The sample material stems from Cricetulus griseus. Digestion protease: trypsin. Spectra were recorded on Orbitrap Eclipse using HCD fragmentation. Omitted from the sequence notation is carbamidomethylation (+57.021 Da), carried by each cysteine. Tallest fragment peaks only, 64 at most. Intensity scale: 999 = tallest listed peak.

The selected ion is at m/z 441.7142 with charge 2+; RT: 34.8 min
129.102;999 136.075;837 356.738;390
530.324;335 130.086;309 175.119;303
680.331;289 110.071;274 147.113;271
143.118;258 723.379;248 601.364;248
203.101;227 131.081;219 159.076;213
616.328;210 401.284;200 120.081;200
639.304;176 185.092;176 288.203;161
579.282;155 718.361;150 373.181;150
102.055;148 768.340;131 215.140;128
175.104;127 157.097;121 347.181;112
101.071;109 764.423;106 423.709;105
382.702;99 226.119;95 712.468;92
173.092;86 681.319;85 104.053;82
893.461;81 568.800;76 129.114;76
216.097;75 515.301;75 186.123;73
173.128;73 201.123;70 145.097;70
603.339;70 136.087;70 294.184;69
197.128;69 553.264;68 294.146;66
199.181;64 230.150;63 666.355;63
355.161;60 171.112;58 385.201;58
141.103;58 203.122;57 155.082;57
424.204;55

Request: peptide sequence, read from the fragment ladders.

Neutral precursor mass: 881.414 Da, from m/z 441.7142 at charge 2+.

The y series goes from the C-terminus, and its starting value is water plus a proton (19.018):
y1 147.113: +128.095 = K
y2 294.146: +147.033 = M(+15.99)
y 579.282: +285.136 = a gap consistent with E + R, or V + W
y 680.331: +101.049 = T
From the final y ion to the whole peptide (MH+): 202.09 = a gap consistent with A + M, or T + T

From these steps alone: (202.09 Da)T(285.136 Da)M(+15.99)K.

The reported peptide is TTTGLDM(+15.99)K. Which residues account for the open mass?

TT accounts for the 202.09 gap (calc. 202.095).
GLD accounts for the 285.136 gap (calc. 285.132).
The whole peptide comes to 881.416 Da, against 881.414 measured.

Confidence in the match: 99%
Ions assigned: 147.11 is y1 | 294.15 is y2 | 579.28 is y5 | 680.33 is y6 | 203.10 is b2 | 129.10 is y1-H2O | 130.09 is y1-NH3 | 230.15 is y2-CH4SO | 616.33 is y6-CH4SO | 185.09 is b2-H2O | 175.10 is a2 | 104.05 is Imm-M